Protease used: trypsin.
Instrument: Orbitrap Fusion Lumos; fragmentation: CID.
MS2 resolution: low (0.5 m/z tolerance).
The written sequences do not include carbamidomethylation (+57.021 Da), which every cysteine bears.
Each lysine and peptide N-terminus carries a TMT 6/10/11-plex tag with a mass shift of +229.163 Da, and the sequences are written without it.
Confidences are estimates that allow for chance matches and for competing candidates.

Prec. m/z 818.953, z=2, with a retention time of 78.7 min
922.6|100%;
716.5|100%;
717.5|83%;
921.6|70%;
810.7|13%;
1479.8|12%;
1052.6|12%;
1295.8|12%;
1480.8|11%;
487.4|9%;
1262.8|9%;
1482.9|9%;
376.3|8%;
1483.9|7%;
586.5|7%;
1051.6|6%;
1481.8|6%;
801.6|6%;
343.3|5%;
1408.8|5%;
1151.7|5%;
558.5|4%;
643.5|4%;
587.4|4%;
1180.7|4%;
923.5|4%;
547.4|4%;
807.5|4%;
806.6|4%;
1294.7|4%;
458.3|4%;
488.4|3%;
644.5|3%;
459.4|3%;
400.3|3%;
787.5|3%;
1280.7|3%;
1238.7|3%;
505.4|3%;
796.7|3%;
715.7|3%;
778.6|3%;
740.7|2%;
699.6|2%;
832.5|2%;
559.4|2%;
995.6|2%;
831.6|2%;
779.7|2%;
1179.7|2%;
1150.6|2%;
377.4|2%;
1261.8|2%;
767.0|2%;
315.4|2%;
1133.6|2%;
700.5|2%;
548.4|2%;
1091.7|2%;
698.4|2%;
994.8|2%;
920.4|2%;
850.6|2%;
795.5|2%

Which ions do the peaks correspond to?
ion	m/z
y1	376.3
y2	505.4
y4	716.5
y5	831.6
y7	1051.6
y8	1150.6
y10	1294.7
b1	343.3
b2	400.3
b3	487.4
b4	586.5
b5	643.5
b6	806.6
b7	921.6
b10	1261.8
y4-NH3	699.6
y8-NH3	1133.6
a1	315.4
a4	558.5
a6	778.6
precursor-NH3++	810.7
y1 isotope	377.4

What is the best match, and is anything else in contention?
LGSVGYDPNEK
Est. probability: 99%